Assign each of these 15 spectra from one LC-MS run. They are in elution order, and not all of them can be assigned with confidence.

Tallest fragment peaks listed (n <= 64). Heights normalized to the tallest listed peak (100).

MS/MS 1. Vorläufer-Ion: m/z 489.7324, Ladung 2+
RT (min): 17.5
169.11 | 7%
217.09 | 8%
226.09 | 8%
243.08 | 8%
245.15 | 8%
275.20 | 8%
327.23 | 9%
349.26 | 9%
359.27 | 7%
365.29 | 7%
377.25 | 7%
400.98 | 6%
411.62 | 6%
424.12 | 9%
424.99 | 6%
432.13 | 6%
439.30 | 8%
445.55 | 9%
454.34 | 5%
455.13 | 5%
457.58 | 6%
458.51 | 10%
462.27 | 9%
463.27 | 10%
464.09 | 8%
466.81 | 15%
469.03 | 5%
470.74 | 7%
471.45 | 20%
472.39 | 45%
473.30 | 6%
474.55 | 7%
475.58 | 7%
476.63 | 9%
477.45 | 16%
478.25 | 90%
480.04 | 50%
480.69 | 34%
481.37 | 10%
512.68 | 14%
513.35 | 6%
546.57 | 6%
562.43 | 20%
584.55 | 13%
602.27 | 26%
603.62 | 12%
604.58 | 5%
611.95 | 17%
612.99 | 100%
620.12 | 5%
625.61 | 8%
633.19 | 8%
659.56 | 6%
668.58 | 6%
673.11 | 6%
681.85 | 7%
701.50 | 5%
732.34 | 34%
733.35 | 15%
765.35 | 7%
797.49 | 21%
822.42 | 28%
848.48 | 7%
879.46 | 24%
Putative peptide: VGGYYKEY (0.99)
Theoretical neutral mass: 977.4494 Da
Specificity: one end was not made by the enzyme
Fragment assignments: y3 439.30, y4 602.27, y5 765.35, y6 822.42, y7 879.46, b4 377.25, b6 668.58, b7 797.49, b4-H2O 359.27, p-H2O^2+ 480.69

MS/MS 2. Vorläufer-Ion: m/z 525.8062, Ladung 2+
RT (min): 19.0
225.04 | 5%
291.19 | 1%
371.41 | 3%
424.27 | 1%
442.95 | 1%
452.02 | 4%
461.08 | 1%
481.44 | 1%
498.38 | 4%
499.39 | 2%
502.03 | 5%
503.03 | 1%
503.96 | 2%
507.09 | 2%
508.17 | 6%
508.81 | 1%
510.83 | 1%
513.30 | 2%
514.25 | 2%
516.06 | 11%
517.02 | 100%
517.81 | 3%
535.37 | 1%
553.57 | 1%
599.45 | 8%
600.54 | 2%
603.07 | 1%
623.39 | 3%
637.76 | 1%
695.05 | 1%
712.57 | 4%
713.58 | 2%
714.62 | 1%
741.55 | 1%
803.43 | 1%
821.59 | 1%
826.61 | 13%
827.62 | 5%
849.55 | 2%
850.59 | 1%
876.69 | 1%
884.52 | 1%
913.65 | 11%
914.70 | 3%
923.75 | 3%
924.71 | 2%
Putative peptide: HSNITPILR (0.99)
Theoretical neutral mass: 1049.5982 Da
Specificity: one end was not made by the enzyme
Fragment assignments: y4 498.38, y5 599.45, y6 712.57, y7 826.61, y8 913.65, b2 225.04, p-H2O^2+ 517.02, y5 isotope 600.54, y6 isotope 713.58, y7 isotope 827.62, y8 isotope 914.70

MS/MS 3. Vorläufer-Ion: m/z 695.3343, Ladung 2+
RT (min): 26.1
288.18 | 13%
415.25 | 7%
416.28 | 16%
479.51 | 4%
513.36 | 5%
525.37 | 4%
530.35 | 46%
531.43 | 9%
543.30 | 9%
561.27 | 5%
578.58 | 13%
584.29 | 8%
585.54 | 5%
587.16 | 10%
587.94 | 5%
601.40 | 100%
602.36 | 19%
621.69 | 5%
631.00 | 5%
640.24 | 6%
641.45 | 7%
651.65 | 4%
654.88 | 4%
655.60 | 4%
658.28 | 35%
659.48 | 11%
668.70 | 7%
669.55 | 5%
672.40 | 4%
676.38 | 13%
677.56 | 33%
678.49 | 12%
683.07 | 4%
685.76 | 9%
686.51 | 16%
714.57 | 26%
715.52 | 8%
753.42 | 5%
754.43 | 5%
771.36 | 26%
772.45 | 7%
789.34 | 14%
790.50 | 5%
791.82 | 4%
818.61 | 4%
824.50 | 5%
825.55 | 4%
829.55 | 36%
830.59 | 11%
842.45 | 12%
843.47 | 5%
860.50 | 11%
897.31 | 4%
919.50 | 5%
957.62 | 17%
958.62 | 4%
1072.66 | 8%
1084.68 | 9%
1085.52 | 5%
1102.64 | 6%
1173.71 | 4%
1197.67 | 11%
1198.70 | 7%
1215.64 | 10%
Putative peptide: ESTDQDIANQIR (0.99)
Theoretical neutral mass: 1388.6532 Da
Specificity: one end was not made by the enzyme
Fragment assignments: y2 288.18, y3 416.28, y4 530.35, y5 601.40, y6 714.57, y7 829.55, y8 957.62, y8^2+ 479.51, y9 1072.66, y10 1173.71, y11^2+ 631.00, b5 561.27, b6 676.38, b7 789.34, b8 860.50, b10 1102.64, b11 1215.64, y4-NH3 513.36, y10-H2O^2+ 578.58, b4-H2O 415.25, b5-H2O 543.30, b6-H2O 658.28, b7-H2O 771.36, b8-H2O 842.45, b10-H2O 1084.68, b11-H2O 1197.67, p-H2O^2+ 686.51, y4 isotope 531.43, y5 isotope 602.36, y6 isotope 715.52, b7 isotope 790.50, y7 isotope 830.59, y8 isotope 958.62

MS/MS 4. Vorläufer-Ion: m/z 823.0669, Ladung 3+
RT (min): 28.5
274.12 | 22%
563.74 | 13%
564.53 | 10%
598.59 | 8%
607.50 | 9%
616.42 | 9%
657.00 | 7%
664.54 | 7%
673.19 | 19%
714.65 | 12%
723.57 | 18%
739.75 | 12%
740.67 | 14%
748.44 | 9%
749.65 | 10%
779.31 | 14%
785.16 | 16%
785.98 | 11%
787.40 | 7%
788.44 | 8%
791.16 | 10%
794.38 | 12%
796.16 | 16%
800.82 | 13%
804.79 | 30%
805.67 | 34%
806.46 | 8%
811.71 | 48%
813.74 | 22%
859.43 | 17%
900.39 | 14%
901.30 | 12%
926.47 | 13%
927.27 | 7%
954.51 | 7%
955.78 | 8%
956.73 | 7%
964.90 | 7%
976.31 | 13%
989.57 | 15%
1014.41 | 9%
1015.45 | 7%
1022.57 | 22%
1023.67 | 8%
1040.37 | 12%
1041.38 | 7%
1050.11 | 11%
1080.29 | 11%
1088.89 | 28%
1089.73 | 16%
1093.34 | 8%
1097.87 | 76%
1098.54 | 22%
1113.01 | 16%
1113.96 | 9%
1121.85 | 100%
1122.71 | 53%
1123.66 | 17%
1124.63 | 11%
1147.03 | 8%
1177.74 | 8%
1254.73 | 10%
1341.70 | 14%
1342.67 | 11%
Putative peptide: PQGSAVQHALHSMTYNEVQDVR (0.99)
Theoretical neutral mass: 2466.1710 Da
Specificity: one end was not made by the enzyme
Fragment assignments: y2 274.12, y5 616.42, y8 1022.57, y9 1123.66, y10 1254.73, y11 1341.70, y15^2+ 900.39, y16^2+ 964.90, y17^2+ 1014.41, y19^2+ 1093.34, y20^2+ 1121.85, y20^3+ 748.44, b10 989.57, b11^2+ 563.74, b12^2+ 607.50, b13^2+ 673.19, b14^2+ 723.57, b17^2+ 926.47, b18^2+ 976.31, b20^2+ 1097.87, b21^2+ 1147.03, b8-NH3 788.44, b14-H2O^2+ 714.65, b15-H2O^2+ or y13^2+ 796.16, y7 or b9-NH3 859.43, y8 isotope 1023.67, y9 isotope 1124.63, y11 isotope 1342.67

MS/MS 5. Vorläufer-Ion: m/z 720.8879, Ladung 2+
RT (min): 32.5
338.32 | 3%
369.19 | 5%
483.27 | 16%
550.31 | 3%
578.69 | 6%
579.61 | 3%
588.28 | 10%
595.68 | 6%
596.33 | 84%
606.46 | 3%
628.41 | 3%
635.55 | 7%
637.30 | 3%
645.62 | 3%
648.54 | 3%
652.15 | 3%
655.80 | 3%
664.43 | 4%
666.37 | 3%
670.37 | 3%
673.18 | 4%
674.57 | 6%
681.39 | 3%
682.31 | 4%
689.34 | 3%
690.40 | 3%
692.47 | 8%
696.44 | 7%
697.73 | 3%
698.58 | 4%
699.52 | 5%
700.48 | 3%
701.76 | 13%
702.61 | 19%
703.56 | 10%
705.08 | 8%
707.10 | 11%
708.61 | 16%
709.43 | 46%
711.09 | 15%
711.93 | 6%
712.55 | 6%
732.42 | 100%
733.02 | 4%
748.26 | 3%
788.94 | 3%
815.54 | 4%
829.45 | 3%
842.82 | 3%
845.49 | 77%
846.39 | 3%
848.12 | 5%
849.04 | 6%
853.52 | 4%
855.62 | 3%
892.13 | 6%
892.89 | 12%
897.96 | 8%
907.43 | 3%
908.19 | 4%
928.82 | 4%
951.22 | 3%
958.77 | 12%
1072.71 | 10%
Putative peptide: (+26.02)-AAAENIIPTSTGAAK (0.90)
Theoretical neutral mass: 1439.7620 Da
Fragment assignments: y8 732.42, y9 845.49, y10 958.77, y11 1072.71, b4 369.19, b5 483.27, b6 596.33, b7 709.43, b9 907.43, b7-NH3 692.47, a7 681.39, y9 isotope 846.39

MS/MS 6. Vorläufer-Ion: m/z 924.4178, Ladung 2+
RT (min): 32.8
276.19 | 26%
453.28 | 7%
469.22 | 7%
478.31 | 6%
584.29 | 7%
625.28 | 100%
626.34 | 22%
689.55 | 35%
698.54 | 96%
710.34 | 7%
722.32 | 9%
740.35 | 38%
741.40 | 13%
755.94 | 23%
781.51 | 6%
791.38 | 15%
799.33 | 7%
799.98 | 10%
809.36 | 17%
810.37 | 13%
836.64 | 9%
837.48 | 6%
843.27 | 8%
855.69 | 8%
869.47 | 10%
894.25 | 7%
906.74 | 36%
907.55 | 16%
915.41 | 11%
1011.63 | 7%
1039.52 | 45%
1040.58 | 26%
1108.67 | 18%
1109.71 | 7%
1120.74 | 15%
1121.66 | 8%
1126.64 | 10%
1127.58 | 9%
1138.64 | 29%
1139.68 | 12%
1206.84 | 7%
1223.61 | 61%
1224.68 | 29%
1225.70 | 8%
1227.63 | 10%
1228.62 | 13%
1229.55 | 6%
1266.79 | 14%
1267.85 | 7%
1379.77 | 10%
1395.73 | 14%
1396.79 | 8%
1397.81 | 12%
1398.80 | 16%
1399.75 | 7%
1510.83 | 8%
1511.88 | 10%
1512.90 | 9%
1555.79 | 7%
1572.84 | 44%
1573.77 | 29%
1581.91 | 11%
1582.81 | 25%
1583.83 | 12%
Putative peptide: HQ(+0.98)ALGLTDQEAVDMYR (0.70); or something unlisted (0.30)
Fragment assignments: y3 469.22, y4 584.29, y8 1011.63, y9 1126.64, y10 1227.63, y12 1397.81, y14 1581.91, y14^2+ 791.38, b7 722.32, b13 1379.77, y13^2+ or b14^2+ 755.94, y13 or b14 1510.83, p-H2O^2+ 915.41, y9 isotope 1127.58

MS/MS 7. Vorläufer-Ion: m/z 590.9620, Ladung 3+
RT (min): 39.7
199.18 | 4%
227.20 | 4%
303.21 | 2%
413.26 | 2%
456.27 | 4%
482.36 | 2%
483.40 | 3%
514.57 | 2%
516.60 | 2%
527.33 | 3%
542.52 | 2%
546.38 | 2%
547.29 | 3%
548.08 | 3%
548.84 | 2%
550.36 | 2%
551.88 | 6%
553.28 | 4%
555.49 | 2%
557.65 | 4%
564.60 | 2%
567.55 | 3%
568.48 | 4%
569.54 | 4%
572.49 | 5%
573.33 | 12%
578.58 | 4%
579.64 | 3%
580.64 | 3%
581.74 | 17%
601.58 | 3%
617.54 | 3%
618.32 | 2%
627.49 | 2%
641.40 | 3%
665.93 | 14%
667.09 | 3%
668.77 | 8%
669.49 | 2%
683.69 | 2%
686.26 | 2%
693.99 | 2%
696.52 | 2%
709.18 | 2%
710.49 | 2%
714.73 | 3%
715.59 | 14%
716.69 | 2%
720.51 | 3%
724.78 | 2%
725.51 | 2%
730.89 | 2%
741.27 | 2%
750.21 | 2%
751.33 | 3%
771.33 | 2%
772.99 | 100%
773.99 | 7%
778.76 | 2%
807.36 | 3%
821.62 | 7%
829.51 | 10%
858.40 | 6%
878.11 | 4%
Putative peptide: ILDVQ(+0.98)VPEEEWEKR (0.95)
Theoretical neutral mass: 1769.8836 Da
Fragment assignments: y2 303.21, y10^2+ 665.93, y11^2+ 715.59, y12^2+ 772.99, y13^2+ 829.51, b2 227.20, b6 669.49, a2 199.18

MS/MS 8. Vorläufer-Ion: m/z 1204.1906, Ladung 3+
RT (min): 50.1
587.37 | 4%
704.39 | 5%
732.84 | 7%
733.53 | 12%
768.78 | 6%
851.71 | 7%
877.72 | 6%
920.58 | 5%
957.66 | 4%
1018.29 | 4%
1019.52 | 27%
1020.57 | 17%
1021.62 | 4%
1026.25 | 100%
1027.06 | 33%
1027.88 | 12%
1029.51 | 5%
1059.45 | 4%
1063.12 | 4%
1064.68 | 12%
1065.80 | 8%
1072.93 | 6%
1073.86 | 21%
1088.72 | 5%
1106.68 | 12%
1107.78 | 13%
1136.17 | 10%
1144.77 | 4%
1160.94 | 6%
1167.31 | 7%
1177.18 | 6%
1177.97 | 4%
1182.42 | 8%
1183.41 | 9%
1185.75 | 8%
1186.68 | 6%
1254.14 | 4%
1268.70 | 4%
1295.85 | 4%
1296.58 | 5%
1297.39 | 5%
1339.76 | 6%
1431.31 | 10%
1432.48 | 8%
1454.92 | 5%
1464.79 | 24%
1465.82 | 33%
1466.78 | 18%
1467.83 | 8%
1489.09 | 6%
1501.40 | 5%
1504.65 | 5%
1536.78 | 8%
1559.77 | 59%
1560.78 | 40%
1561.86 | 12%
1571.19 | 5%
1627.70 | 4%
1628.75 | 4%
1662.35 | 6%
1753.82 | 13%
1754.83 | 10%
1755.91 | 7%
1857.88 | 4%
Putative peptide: no confident match

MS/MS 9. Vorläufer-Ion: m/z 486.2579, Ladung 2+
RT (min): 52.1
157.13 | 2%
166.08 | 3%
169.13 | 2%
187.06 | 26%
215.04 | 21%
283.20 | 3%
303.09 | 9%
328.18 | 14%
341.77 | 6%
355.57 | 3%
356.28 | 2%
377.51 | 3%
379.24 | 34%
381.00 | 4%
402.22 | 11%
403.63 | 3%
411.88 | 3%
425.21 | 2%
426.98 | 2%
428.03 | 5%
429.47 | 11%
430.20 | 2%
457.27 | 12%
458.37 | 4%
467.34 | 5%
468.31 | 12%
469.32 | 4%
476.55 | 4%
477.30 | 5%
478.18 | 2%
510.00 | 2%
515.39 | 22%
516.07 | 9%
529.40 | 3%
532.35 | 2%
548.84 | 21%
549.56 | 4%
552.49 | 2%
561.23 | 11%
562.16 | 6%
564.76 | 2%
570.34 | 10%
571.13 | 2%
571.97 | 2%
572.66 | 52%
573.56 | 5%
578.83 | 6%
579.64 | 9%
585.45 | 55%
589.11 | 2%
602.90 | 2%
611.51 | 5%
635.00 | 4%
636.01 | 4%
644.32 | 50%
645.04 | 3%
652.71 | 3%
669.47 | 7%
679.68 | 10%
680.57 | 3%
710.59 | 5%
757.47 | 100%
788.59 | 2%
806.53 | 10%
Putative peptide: DVIEIVHF (0.99)
Theoretical neutral mass: 970.5124 Da
Specificity: one end was not made by the enzyme
Fragment assignments: y1 166.08, y2 303.09, y3 402.22, y4 515.39, y5 644.32, y6 757.47, y6^2+ 379.24, b2 215.04, b3 328.18, b4 457.27, b5 570.34, b6 669.47, b7 806.53, a2 187.06, b4 isotope 458.37

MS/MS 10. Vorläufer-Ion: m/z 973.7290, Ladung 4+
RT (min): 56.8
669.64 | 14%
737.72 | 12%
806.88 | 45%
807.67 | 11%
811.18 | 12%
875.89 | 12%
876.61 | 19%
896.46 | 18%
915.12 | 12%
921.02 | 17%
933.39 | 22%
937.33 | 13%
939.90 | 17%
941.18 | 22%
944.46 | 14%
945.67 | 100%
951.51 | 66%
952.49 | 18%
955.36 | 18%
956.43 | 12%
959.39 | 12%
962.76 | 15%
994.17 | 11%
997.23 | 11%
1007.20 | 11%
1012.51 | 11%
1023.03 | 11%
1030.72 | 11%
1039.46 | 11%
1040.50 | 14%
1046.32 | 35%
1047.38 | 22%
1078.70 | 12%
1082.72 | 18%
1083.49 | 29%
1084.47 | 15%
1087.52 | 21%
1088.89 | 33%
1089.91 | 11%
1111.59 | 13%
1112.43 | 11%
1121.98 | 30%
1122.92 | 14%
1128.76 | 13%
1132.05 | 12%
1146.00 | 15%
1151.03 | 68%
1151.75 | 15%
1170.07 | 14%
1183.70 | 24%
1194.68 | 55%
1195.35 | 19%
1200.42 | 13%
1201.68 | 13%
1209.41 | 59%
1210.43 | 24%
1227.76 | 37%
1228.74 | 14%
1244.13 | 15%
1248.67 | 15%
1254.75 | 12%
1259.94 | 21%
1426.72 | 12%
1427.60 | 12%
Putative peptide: LPVMSVQ(+0.98)FHPEAHPGPAESEWIFDDYLKNVIPAR via the M+1 peak (0.55); or LPVMSVQFHPEAHPGPAESEWIFDDYLKN(+0.98)VIPAR via the M+1 peak (0.30); or LPVMSVQ(+0.98)FHPEAHPGPAESEWIFDDYLKN(+0.98)VIPAR (0.05)
The extra dalton could be deamidation or an isotope peak.
Fragment assignments (best match): y19^2+ 1132.05, y21^2+ 1209.41, y21^3+ 806.88, y25^3+ 951.51, y27^3+ 1046.32, y28^3+ 1088.89, y30^3+ 1151.03, y31^3+ 1194.68, y32^3+ 1227.76, b9 1040.50, b19^2+ 1007.20, b11-H2O 1248.67, b12^2+ or y6 669.64

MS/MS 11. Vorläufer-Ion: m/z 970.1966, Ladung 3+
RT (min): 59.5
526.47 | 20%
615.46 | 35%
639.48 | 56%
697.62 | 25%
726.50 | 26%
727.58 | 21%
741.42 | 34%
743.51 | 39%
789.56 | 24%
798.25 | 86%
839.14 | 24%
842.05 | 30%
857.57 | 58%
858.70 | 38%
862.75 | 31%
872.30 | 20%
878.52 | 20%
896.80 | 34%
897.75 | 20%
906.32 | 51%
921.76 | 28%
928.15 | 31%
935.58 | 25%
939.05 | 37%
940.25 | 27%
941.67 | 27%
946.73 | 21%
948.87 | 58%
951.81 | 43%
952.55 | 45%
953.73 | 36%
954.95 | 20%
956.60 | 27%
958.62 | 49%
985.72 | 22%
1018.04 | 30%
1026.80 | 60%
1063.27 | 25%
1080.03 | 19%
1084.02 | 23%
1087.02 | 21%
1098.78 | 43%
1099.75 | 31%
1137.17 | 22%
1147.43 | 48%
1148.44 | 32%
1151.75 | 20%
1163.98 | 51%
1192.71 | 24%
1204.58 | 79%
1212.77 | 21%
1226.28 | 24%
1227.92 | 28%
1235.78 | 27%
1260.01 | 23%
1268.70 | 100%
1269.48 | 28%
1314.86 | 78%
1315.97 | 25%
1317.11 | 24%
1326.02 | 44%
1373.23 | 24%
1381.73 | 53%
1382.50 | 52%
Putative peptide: LNVVKLNGFIFQNVSLSENGAASVFIK (0.15); or FLDDFLVTM(+15.99)PTTQ(+0.98)RQKLLELLQ(+0.98)IK (0.05); or FLDDFLVTM(+15.99)PTTQRQ(+0.98)KLLELLQ(+0.98)IK (0.05); or FLDDFLVTM(+15.99)PTTQ(+0.98)RQ(+0.98)KLLELLQIK (0.05); or something unlisted (0.70)
Fragment assignments (best match): y12 1235.78, b9 985.72, b10 1098.78, b26^2+ 1381.73, y9 or y17^2+ 906.32, b10 isotope 1099.75

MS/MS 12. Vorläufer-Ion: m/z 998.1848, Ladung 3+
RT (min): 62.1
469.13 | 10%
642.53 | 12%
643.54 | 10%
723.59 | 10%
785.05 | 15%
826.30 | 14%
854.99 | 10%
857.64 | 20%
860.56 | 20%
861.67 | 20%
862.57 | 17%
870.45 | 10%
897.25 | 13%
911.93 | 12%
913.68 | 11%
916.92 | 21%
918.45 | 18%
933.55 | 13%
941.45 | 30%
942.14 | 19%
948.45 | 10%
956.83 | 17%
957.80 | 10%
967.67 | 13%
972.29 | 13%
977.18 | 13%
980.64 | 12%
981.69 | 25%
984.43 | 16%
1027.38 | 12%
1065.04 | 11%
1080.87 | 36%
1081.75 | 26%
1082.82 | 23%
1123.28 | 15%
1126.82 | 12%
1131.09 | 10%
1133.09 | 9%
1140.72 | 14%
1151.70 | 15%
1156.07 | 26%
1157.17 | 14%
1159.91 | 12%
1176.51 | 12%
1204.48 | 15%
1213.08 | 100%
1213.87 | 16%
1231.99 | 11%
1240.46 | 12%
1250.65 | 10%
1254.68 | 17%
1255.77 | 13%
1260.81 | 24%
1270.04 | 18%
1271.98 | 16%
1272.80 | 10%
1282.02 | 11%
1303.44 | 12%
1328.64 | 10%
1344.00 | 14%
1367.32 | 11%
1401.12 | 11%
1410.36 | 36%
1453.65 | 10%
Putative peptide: N(+0.98)NILSQASQAMLAQANQQPQNVLQLLR (0.10); or NNILSQASQ(+0.98)AMLAQANQQPQNVLQLLR (0.10); or NNILSQASQAMLAQANQQPQNVLQ(+0.98)LLR (0.05); or NNILSQ(+0.98)ASQAMLAQANQQPQNVLQLLR (0.05); or something unlisted (0.70)
The peaks do not settle the modification site.
Fragment assignments (best match): y5 642.53, y9 1080.87, y6-H2O 723.59, b12-H2O 1254.68, y9 isotope 1081.75, b12-H2O isotope 1255.77

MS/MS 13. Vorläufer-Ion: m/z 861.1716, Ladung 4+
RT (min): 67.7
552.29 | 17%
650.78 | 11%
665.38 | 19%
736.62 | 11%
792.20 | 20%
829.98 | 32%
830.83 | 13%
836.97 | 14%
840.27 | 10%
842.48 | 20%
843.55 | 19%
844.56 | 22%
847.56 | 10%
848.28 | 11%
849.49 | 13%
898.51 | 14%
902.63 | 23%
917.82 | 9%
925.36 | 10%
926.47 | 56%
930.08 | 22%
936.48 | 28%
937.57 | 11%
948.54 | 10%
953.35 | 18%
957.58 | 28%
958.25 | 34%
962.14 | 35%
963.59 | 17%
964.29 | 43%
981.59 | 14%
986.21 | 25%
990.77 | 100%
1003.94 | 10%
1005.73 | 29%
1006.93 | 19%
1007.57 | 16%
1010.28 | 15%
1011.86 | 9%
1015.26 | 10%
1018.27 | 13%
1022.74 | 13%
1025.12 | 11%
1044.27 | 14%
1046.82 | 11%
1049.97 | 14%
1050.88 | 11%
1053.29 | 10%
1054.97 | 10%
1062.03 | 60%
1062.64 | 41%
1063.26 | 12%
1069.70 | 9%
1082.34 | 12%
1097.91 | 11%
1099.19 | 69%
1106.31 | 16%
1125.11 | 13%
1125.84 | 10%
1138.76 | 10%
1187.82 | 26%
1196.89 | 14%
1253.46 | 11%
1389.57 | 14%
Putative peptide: N(+0.98)IYVMSKEERMEN(+0.98)GIVDLPATLAEALEEFK (0.65); or NIYVMSKEERMEN(+0.98)GIVDLPATLAEALEEFK via the M+1 peak (0.05); or something unlisted (0.30)
The extra dalton could be deamidation or an isotope peak.
Fragment assignments (best match): y4 552.29, y5 665.38, y8 936.48, b14^2+ 842.48, b18^2+ 1062.64, b25^2+ 1389.57, b25^3+ 926.47, b26^3+ 964.29, b29^3+ 1099.19, b16^2+ or b8-H2O 948.54, y8 isotope 937.57

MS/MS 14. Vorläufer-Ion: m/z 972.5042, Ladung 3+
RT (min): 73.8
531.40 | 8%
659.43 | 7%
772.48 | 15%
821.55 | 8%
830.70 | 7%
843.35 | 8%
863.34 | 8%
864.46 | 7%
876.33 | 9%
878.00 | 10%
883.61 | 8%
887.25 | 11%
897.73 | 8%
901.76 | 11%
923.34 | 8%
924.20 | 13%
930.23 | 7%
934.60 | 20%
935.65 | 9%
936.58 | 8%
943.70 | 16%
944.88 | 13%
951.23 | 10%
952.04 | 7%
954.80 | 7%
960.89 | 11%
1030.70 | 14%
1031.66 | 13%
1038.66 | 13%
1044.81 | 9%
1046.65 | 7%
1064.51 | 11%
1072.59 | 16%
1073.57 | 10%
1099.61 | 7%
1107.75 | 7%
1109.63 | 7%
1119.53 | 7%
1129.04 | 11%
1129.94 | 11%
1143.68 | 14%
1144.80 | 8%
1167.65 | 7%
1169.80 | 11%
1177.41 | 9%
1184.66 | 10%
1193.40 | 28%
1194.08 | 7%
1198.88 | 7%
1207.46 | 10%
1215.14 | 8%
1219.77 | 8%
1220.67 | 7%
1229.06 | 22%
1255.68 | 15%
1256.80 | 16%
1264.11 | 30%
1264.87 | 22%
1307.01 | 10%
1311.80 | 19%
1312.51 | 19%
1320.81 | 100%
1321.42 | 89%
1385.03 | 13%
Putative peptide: EYGN(+0.98)GKITLSPEGAQLLLEEIQAALKE (0.85); or something unlisted (0.15)
Theoretical neutral mass: 2914.5175 Da
Fragment assignments: y5 531.40, y6 659.43, y7 772.48, y8 901.76, y9 1030.70, y10 1143.68, y11 1256.80, y25^2+ 1312.51, b10 1064.51, b16^2+ 830.70, b17^2+ 887.25, b18^2+ 943.70, b20^2+ 1072.59, b21^2+ 1129.04, b22^2+ 1193.40, b23^2+ 1229.06, b24^2+ 1264.11, b25^2+ 1320.81, y8-H2O 883.61, b10-H2O 1046.65, b16-H2O^2+ 821.55, b18-H2O^2+ 934.60, b23-H2O^2+ 1219.77, y16^2+ or b17-H2O^2+ 878.00, b26^2+ or y26-H2O^2+ 1385.03, y10 isotope 1144.80

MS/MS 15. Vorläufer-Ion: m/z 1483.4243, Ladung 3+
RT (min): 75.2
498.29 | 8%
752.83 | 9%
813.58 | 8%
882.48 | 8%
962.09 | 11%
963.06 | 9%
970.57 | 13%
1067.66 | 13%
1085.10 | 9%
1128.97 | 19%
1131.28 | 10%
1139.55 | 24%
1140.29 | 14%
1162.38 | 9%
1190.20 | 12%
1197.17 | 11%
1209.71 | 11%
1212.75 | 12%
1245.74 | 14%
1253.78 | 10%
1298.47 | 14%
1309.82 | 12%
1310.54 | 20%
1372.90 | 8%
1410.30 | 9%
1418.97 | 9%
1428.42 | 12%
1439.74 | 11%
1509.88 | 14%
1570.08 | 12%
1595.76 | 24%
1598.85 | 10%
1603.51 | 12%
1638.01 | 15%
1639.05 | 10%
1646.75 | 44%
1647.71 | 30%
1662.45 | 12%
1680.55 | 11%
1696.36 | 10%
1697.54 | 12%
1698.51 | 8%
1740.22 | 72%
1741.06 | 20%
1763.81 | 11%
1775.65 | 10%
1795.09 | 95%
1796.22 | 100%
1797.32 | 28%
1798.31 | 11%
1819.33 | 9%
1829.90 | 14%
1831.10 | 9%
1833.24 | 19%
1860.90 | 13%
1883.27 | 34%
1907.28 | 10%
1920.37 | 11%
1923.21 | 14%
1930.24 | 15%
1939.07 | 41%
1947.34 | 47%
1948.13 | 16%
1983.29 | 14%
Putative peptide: PETIDQTNASVSQSQQDLIDQ(+0.98)LLKPEVQESLTVLVDQLPK (0.50); or PETIDQTNASVSQSQQDLIDQLLKPEVQ(+0.98)ESLTVLVDQLPK (0.20); or something unlisted (0.30)
The peaks do not settle the modification site.
Fragment assignments (best match): y11 1212.75, y16 1795.09, y17 1923.21, y17^2+ 962.09, y21^2+ 1197.17, y22^2+ 1253.78, y23^2+ 1310.54, y28^2+ 1603.51, y29^2+ 1646.75, y30^2+ 1696.36, y31^2+ 1740.22, y32^2+ 1775.65, y34^2+ 1883.27, y35^2+ 1947.34, b9 970.57, b17 1829.90, b30^2+ 1662.45, b33^2+ 1819.33, y29-H2O^2+ 1638.01, b8-NH3 882.48, b11-NH3 or y20^2+ 1139.55, y16 isotope 1796.22

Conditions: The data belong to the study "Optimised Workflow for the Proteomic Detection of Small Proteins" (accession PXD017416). Source organism: Bacillus subtilis subsp. subtilis str. 168. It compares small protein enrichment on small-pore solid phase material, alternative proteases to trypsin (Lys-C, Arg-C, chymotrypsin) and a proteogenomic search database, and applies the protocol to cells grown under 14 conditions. Sample details: strain: 168 trp+; material: cells (intracellular proteins); extract: Arg-C digest; method: LTQ Orbitrap Elite, CID. The proteins were cleaved with trypsin. Fragmentation used: CID. Fragment m/z values are accurate only to about 0.5.